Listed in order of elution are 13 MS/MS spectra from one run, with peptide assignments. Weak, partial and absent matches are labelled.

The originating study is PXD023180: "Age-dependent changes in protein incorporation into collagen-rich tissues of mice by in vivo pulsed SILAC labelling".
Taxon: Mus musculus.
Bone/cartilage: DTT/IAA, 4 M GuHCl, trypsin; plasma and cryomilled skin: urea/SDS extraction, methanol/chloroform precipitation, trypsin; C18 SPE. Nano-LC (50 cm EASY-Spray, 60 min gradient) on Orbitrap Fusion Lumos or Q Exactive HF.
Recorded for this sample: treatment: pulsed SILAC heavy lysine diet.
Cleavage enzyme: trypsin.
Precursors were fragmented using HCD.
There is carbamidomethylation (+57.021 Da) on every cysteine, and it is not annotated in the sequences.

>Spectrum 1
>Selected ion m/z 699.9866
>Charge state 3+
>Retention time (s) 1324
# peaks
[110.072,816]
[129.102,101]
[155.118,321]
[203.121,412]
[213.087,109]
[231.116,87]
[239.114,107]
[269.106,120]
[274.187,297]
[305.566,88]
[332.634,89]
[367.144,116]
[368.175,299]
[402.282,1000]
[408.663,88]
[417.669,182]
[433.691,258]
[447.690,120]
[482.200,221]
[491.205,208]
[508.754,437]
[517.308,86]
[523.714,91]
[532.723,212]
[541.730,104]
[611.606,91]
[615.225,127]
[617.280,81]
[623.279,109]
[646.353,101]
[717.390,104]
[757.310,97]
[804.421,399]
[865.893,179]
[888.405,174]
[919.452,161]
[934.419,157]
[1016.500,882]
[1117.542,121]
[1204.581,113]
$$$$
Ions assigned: 402.282 = y3, 517.308 = y4, 646.353 = y5, 717.390 = y6, 804.421 = y7, 919.452 = y8, 1016.500 = y9, 508.754 = y9++, 1117.542 = y10, 1204.581 = y11, 865.893 = y15++, 934.419 = y16++, 623.279 = y16+++, 231.116 = b2, 368.175 = b3, 757.310 = b6, 447.690 = b7++, 491.205 = b8++, 541.730 = b9++, 129.102 = y1-H2O, 482.200 = b8-H2O++, 532.723 = b9-H2O++, 203.121 = a2, 213.087 = int PD, 239.114 = int HT, 269.106 = int MH, 615.225 = int PDSAED, 110.072 = imm H
Hits:
#1 VMHTQCHSTPDSAEDVRK 0.99
Mods: only the fixed ones; Calculated monoisotopic mass: 2096.9368 Da; Explained intensity: 79%; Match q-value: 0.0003; Protein match: Alpha-2-HS-glycoprotein (Ahsg, P29699); Observed mass: 2096.938 Da

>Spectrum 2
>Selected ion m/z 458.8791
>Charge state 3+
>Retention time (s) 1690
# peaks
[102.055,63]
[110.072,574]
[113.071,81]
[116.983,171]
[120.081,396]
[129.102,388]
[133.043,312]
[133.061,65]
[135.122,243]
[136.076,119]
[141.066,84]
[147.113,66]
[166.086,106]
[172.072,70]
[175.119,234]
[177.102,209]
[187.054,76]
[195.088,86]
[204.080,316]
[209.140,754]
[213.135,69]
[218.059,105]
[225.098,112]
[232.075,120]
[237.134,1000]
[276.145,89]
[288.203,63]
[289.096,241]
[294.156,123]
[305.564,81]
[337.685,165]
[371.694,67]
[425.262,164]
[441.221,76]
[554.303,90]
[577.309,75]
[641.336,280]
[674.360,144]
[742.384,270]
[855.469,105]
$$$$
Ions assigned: 175.119 = y1, 288.203 = y2, 425.262 = y3, 213.135 = y3++, 554.303 = y4, 641.336 = y5, 742.384 = y6, 371.694 = y6++, 855.469 = y7, 232.075 = b2, 133.043 = a1, 204.080 = a2, 289.096 = int ACG, 102.055 = imm E, 110.072 = imm H
Hits:
#1 CACGALTSEHIR 0.99
Mods: only the fixed ones; Calculated monoisotopic mass: 1373.6180 Da; Explained intensity: 38%; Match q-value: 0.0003; Protein match: Vitamin K-dependent protein Z (Proz, Q9CQW3); Observed mass: 1373.615 Da

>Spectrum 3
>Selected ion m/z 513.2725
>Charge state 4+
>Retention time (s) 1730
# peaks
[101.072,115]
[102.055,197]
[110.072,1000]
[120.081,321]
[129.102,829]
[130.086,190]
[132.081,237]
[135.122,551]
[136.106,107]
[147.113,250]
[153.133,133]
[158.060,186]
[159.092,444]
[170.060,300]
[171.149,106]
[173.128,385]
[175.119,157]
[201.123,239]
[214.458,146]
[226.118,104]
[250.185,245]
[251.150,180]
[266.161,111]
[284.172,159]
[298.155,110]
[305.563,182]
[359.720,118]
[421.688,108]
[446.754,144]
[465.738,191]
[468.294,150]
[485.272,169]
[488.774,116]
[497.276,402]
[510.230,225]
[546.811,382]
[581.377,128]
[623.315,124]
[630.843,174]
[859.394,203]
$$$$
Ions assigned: 147.113 = y1, 284.172 = y2, 468.294 = y4, 581.377 = y5, 359.720 = y6++, 446.754 = y8++, 497.276 = y9++, 546.811 = y10++, 859.394 = b7, 623.315 = b11++, 129.102 = y1-H2O, 130.086 = y1-NH3, 266.161 = y2-H2O, 298.155 = b2-NH3, 421.688 = b7-NH3++, 173.128 = int VT-CO, 201.123 = int VT, 251.150 = int HL, 102.055 = imm E, 110.072 = imm H, 159.092 = imm W
Hits:
#1 WKKGDDEVVTSSHLAIHK 0.99
Mods: none; Calculated monoisotopic mass: 2049.0643 Da; Explained intensity: 61%; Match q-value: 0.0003; Protein match: Titin (Ttn, A2ASS6); Observed mass: 2049.061 Da

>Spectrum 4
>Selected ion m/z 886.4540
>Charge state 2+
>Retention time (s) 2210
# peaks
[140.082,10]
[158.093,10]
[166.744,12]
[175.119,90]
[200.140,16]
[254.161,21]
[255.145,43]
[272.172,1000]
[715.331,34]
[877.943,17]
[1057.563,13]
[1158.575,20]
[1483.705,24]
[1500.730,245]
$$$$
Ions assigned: 175.119 = y1, 272.172 = y2, 1057.563 = y9, 715.331 = b6, 1500.730 = b13, 158.093 = y1-NH3, 254.161 = y2-H2O, 255.145 = y2-NH3, 1483.705 = b13-NH3, 200.140 = a2, 877.943 = parent-NH3++
Hits:
#1 NIDRTDLQTITNDPR 0.60
Observed mass: 1770.893 Da

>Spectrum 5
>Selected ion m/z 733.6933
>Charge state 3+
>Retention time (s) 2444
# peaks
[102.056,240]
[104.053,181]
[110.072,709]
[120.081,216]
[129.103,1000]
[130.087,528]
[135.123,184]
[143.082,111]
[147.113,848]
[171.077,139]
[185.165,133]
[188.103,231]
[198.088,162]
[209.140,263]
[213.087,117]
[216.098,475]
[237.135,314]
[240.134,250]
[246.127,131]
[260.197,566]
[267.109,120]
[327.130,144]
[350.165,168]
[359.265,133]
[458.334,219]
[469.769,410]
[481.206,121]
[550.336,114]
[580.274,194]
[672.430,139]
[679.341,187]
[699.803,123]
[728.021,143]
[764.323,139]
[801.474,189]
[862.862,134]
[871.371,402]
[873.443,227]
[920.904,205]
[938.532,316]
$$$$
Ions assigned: 147.113 = y1, 260.197 = y2, 359.265 = y3, 458.334 = y4, 672.430 = y6, 801.474 = y7, 938.532 = y8, 469.769 = y8++, 216.098 = b2, 699.803 = b12++, 764.323 = b13++, 871.371 = b15++, 920.904 = b16++, 129.103 = y1-H2O, 130.087 = y1-NH3, 198.088 = b2-H2O, 327.130 = b3-H2O, 862.862 = b15-NH3++, 188.103 = a2, 728.021 = parent-NH3+++, 209.140 = int VH-CO, 237.135 = int VH, 267.109 = int HE, 481.206 = int HEVD, 102.056 = imm E, 104.053 = imm M, 110.072 = imm H
Hits:
#1 NTEKEEGNEMVHEVDVVIK 0.90
Mods: none; Calculated monoisotopic mass: 2198.0525 Da; Explained intensity: 80%; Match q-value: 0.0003; Protein match: Coagulation factor X (F10, O88947); Observed mass: 2198.058 Da

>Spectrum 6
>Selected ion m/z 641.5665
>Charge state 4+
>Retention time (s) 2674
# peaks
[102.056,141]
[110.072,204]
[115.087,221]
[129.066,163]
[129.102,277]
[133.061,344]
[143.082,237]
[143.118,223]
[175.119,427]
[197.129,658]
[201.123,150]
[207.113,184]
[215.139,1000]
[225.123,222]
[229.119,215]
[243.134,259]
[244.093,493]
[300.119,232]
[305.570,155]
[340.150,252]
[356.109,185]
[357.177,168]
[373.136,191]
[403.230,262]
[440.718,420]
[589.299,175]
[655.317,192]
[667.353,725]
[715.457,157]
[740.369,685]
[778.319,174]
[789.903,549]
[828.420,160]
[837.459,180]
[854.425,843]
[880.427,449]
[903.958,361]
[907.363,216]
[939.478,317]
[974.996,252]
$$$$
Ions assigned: 175.119 = y1, 403.230 = y3, 655.317 = y5, 880.427 = y7, 440.718 = y7++, 740.369 = y12++, 789.903 = y13++, 854.425 = y14++, 903.958 = y15++, 939.478 = y16++, 974.996 = y17++, 243.134 = b2, 225.123 = b2-H2O, 340.150 = b3-H2O, 102.056 = a1, 215.139 = a2, 115.087 = int AA-CO, 143.082 = int AA, 201.123 = int ID-CO, 229.119 = int ID, 244.093 = int DQ, 357.177 = int IDQ, 373.136 = int DQE, 110.072 = imm H
Hits:
#1 EIDQEAAVEVSQLRDPQHDLDR 0.99
Mods: none; Calculated monoisotopic mass: 2562.2310 Da; Explained intensity: 67%; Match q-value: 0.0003; Protein match: Cytochrome b-c1 complex subunit Rieske, mitochondrial (Uqcrfs1, Q9CR68); Observed mass: 2562.237 Da

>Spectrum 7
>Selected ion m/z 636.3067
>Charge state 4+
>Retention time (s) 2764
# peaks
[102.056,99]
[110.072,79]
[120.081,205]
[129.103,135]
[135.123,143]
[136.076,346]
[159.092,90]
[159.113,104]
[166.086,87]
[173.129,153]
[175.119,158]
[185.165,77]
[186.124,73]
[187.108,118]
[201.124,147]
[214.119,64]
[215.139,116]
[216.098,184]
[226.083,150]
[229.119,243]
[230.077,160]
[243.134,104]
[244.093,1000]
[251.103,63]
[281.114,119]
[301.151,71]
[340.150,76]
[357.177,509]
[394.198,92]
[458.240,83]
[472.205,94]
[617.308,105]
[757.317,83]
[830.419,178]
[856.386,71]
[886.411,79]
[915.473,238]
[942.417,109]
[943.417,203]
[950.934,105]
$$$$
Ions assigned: 175.119 = y1, 886.411 = y15++, 950.934 = y16++, 187.108 = b2, 942.417 = y16-NH3++, 159.113 = a2, 102.056 = imm E, 110.072 = imm H, 159.092 = imm W
Hits:
#1 VSLENVEGVWMKDGQEVQHSDR 0.60
Observed mass: 2541.198 Da

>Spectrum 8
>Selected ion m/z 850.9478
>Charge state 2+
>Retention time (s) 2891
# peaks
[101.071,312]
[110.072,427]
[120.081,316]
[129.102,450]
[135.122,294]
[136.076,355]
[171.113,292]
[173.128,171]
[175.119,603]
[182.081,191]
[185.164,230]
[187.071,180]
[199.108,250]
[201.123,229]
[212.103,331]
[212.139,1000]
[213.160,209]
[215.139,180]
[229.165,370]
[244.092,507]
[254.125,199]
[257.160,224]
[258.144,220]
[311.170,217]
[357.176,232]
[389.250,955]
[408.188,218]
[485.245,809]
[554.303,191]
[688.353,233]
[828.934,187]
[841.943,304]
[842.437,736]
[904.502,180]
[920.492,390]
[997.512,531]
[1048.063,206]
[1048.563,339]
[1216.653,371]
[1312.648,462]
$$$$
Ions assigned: 175.119 = y1, 389.250 = y3, 1216.653 = y10, 485.245 = b4, 1312.648 = b11, 254.125 = b2-NH3, 841.943 = parent-H2O++, 842.437 = parent-NH3++, 357.176 = int DQL, 101.071 = imm Q
Hits:
#1 NRVDQLTQELDTLR 0.60
Observed mass: 1699.881 Da

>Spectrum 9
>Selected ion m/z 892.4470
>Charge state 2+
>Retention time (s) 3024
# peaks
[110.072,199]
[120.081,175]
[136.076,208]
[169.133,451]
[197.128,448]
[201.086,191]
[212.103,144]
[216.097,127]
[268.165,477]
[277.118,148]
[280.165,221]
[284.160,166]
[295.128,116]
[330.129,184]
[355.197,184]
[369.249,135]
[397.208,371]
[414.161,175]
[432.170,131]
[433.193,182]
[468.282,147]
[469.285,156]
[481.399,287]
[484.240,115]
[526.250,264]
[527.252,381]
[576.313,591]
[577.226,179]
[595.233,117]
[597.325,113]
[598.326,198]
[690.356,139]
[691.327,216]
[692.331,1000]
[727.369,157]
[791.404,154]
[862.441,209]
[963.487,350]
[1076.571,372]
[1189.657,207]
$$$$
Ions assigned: 576.313 = y6, 690.356 = y7, 791.404 = y8, 862.441 = y9, 963.487 = y10, 1076.571 = y11, 1189.657 = y12, 432.170 = b5, 595.233 = b6, 414.161 = b5-H2O, 577.226 = b6-H2O, 212.103 = int PGG, 216.097 = int SGA, 120.081 = imm F, 136.076 = imm Y
Hits:
#1 TDSGAYILTATNPGGFAK 0.90
Mods: none; Calculated monoisotopic mass: 1782.8788 Da; Explained intensity: 34%; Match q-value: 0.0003; Protein match: Titin (Ttn, A2ASS6); Observed mass: 1782.879 Da

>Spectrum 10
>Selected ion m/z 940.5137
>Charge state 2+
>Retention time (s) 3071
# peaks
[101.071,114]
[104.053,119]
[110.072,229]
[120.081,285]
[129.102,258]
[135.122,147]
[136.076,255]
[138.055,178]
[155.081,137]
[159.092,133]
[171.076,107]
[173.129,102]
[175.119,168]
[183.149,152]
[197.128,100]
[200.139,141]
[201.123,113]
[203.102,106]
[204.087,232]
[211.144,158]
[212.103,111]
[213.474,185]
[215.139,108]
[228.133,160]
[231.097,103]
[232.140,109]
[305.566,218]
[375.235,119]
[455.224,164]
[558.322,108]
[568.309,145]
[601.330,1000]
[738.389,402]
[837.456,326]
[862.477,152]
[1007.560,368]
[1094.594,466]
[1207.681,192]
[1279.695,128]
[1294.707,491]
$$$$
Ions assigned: 175.119 = y1, 375.235 = y3, 601.330 = y5, 738.389 = y6, 837.456 = y7, 1007.560 = y9, 1094.594 = y10, 1207.681 = y11, 1294.707 = y12, 1279.695 = b14, 455.224 = b6-H2O, 568.309 = b7-H2O, 173.129 = int LS-CO, 201.123 = int LS, 228.133 = int GIG, 110.072 = imm H
Hits:
#1 TGIGSGLSLSGIVHPELSR 0.98
Mods: none; Calculated monoisotopic mass: 1879.0163 Da; Explained intensity: 55%; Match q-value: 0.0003; Protein match: Very long-chain specific acyl-CoA dehydrogenase, mitochondrial (Acadvl, P50544); Observed mass: 1879.013 Da

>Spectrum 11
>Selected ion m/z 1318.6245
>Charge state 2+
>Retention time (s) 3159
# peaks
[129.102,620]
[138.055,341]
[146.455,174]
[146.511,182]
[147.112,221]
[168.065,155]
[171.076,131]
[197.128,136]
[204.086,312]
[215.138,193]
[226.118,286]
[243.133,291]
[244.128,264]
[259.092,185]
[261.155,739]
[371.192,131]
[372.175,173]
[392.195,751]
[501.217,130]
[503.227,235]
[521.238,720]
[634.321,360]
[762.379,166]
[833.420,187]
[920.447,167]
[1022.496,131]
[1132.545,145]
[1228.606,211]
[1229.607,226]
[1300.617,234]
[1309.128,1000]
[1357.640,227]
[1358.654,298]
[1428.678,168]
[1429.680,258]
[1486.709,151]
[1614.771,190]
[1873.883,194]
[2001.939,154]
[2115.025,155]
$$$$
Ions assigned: 147.112 = y1, 261.155 = y2, 243.133 = b2, 372.175 = b3, 501.217 = b4, 1228.606 = b10, 1357.640 = b11, 1428.678 = b12, 129.102 = y1-H2O, 244.128 = y2-NH3, 215.138 = a2, 1229.607 = b10 isotope, 1358.654 = b11 isotope, 1429.680 = b12 isotope
Hits:
#1 ELEEISERLEEAGGATSAQVEM[+15.9949]NK 0.90
Mods: oxidation on M22; Calculated monoisotopic mass: 2635.2283 Da; Explained intensity: 37%; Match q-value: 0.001; Protein match: Myosin-8 (Myh8, P13542); Observed mass: 2635.234 Da

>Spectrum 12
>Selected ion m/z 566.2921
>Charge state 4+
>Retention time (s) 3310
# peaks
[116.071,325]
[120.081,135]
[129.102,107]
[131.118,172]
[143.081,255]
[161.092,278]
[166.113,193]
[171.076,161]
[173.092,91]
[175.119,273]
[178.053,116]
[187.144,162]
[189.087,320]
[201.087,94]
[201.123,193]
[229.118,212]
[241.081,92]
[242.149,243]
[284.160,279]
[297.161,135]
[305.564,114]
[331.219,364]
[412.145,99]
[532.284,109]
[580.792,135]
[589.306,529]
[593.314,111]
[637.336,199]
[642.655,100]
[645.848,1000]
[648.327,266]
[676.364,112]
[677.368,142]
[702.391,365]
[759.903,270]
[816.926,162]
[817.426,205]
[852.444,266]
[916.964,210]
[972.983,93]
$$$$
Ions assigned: 175.119 = y1, 331.219 = y2, 166.113 = y2++, 593.314 = y4, 297.161 = y4++, 532.284 = y8++, 589.306 = y9++, 645.848 = y10++, 702.391 = y11++, 759.903 = y12++, 816.926 = y13++, 852.444 = y14++, 916.964 = y15++, 189.087 = b2, 580.792 = y9-NH3++, 637.336 = y10-NH3++, 171.076 = b2-H2O, 284.160 = b3-H2O, 161.092 = a2, 173.092 = int EA-CO, 201.087 = int EA, 201.123 = int DI-CO, 229.118 = int DI, 242.149 = int LQ, 120.081 = imm F, 817.426 = y13++ isotope
Hits:
#1 STLQEANDILNNLKDFDRR 0.99
Mods: none; Calculated monoisotopic mass: 2261.1400 Da; Explained intensity: 75%; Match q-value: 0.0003; Protein match: Laminin subunit gamma-1 (Lamc1, P02468); Observed mass: 2261.139 Da

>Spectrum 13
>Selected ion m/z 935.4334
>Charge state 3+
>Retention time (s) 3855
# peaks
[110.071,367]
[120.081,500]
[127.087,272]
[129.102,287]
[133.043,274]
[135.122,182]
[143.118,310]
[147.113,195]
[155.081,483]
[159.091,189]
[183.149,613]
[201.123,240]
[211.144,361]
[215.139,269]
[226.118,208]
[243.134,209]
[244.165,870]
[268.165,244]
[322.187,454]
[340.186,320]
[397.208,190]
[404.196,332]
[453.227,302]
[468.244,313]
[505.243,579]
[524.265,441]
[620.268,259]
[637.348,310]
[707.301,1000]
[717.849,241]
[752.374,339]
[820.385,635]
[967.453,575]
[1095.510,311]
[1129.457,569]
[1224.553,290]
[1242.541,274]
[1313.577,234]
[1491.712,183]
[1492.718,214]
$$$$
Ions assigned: 147.113 = y1, 244.165 = y2, 404.196 = y3, 505.243 = y4, 620.268 = y5, 707.301 = y6, 820.385 = y7, 967.453 = y8, 1095.510 = y9, 1224.553 = y10, 717.849 = y12++, 1491.712 = y13, 322.187 = b3, 453.227 = b4, 524.265 = b5, 637.348 = b6, 752.374 = b7, 1129.457 = b10, 1242.541 = b11, 1313.577 = b12, 129.102 = y1-H2O, 127.087 = int GP-CO, 155.081 = int GP, 183.149 = int PL-CO, 201.123 = int IS, 211.144 = int PL, 215.139 = int LE-CO, 226.118 = int AGP, 243.134 = int LE, 268.165 = int GPL, 340.186 = int PLE, 397.208 = int GPLE, 468.244 = int PLEQ, 110.071 = imm H, 120.081 = imm F, 133.043 = imm C(cam), 1492.718 = y13 isotope
Hits:
#1 AIHMALDCCGIAGPLEQFISDTCPK 0.99
Mods: only the fixed ones; Calculated monoisotopic mass: 2803.2802 Da; Explained intensity: 95%; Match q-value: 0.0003; Protein match: CD9 antigen (Cd9, P40240); Observed mass: 2803.278 Da